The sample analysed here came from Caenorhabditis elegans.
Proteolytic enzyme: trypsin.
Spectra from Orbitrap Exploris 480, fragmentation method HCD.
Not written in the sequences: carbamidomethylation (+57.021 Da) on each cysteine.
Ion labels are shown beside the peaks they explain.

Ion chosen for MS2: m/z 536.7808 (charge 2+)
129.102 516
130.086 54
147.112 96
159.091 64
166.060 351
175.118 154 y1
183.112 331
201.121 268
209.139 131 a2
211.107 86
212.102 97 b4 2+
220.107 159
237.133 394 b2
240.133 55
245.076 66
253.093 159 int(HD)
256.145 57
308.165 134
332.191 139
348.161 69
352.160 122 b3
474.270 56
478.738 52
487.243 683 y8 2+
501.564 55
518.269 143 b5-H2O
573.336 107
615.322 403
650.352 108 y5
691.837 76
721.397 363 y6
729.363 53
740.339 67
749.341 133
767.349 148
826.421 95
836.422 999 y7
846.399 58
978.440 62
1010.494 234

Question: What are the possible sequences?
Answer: VHDAINFTR
Estimated probability: 0.99
Other contenders: -

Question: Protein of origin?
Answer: B box-type domain-containing protein (nhl-2, Q19818), residues 370 to 378.